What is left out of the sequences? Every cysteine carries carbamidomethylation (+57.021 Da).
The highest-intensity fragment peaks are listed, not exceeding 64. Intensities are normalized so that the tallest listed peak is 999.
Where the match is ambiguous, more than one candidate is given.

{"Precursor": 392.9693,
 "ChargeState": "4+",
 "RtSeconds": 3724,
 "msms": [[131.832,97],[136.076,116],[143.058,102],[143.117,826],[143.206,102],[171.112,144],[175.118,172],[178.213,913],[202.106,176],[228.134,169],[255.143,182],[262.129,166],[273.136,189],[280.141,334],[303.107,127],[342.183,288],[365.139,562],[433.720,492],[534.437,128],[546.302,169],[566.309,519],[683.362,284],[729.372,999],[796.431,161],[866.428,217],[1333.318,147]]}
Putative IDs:
1. LNVDFALIHK[GG]ER [strong, 90%]
PTMs: a diglycine remnant of ubiquitin on K10; Calculated mass: 1567.8471 Da; Precursor mass error: +0.6 ppm; Intensity explained: 16%; Cleavages seen: 5 of 11; Measured neutral mass: 1567.848 Da
Ion assignments: 342.183 is y4++; 683.362 is y4+; 175.118 is y1+; 546.302 is y3+; 228.134 is b2+; 796.431 is y5+

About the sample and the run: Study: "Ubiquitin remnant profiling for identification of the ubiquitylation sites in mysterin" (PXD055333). The origin of the sample is Homo sapiens. Sample details: strain: HEK293T; material: cells; genotype: mysterin ATPase mutant (K2426A/K2775A) overexpression; extract: K-ε-GG ubiquitin remnant peptide enrichment. enzyme=trypsin. The instrument in this experiment was Orbitrap Fusion Lumos; ions were fragmented by HCD.